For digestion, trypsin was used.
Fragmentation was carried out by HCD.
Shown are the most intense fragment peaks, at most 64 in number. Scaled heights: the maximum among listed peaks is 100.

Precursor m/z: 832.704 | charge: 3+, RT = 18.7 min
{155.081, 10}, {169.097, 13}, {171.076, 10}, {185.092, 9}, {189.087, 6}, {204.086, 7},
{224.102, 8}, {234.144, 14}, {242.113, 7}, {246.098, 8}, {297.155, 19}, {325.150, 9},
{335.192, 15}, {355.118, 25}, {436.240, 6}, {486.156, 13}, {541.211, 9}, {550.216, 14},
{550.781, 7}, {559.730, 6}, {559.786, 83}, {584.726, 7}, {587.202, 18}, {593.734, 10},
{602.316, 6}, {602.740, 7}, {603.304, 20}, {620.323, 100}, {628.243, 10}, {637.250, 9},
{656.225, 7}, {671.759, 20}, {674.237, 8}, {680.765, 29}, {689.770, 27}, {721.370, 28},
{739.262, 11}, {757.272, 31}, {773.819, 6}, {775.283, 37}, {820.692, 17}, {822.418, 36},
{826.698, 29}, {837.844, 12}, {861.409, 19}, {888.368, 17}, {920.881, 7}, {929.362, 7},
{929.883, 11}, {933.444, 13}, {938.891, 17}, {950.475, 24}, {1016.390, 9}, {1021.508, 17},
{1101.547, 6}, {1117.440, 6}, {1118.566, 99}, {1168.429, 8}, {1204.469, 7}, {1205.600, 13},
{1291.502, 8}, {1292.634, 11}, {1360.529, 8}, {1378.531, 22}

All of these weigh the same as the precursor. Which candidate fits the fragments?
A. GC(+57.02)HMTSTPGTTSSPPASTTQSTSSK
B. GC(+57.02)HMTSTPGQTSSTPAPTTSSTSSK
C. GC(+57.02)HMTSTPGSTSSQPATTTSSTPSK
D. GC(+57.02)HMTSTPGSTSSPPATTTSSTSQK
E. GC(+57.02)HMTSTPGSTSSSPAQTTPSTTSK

Answer: E (GC(+57.02)HMTSTPGSTSSSPAQTTPSTTSK). Matched b and y ions stand at 8 for A, 8 for B, 16 for C, 15 for D and 31 for E.

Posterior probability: 99%
Fragment matches: y2 +SK 234.144, y3 +T 335.192, y4 +T 436.240, y6 +PS 620.323, y7 +T 721.370, y8 +T 822.418, y9 +Q 950.475, y10 +A 1021.508, y11 +P 1118.566, y11^2+ 559.786, y12 +S 1205.600, y12^2+ 603.304, y13 +S 1292.634, y18^2+ 861.409, b3 +GC(+57.02)H 355.118, b4 +M 486.156, b5 +T 587.202, b6 +S 674.237, b7 +T 775.283, b9 +PG 929.362, b10 +S 1016.390, b11 +T 1117.440, b12 +S 1204.469, b12^2+ 602.740, b13 +S 1291.502, b14 +S 1378.531, b14^2+ 689.770, b16^2+ +PA 773.819, b17^2+ +Q 837.844, b18^2+ +T 888.368, b19^2+ +T 938.891, y6-H2O 602.316, y9-NH3 933.444, y11-NH3 1101.547, y11-H2O^2+ 550.781, b6-H2O 656.225, b7-H2O 757.272, b11-H2O^2+ 550.216, b12-H2O^2+ 593.734, b13-H2O^2+ 637.250, b14-H2O 1360.529, b14-H2O^2+ 680.765, b19-H2O^2+ 929.883, prec-H2O^3+ 826.698, internal PG 155.081, internal PA 169.097, internal TS-H2O 171.076, internal SP 185.092, internal TS 189.087, internal PGS-H2O 224.102, internal PGS 242.113, internal PAQ 297.155